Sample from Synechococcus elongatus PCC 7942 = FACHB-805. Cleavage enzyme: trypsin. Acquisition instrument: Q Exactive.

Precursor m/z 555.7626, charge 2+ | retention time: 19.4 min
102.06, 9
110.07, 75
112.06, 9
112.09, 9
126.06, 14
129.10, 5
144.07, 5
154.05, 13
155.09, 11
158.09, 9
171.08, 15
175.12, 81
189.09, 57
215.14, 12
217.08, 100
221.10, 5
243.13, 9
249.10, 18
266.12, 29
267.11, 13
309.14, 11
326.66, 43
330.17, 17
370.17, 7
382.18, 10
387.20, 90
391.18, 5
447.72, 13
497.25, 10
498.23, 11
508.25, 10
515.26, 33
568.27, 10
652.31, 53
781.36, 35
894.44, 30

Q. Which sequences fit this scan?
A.
1. SELEHQPDR	very strong

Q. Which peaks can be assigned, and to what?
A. immonium E at 102.06 | immonium H at 110.07 | immonium R-NH3 at 112.09 | y1-NH3+ at 158.09 | y1+ at 175.12 | a2+ at 189.09 | int EL-CO at 215.14 | b2+ at 217.08 | int EL at 243.13 | int EH-H2O at 249.10 | int HQ at 266.12 | int EH at 267.11 | y5++ at 326.66 | b3+ at 330.17 | y3-NH3+ at 370.17 | y6-H2O++ at 382.18 | y3+ at 387.20 | y6++ at 391.18 | y7++ at 447.72 | y4-H2O+ at 497.25 | y4-NH3+ at 498.23 | int LEHQ at 508.25 | y4+ at 515.26 | y5+ at 652.31 | y6+ at 781.36 | y7+ at 894.44

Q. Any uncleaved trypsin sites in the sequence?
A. None.

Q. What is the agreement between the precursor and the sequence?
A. Calculated m/z: 555.7624; error: +0.4 ppm.

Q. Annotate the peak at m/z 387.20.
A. The ion at m/z 387.20 is y3+, corresponding to the last 3 residues (PDR), charge 1+.

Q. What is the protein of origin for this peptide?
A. DhnA (SEB0018, Q935X8), residues 145 to 153.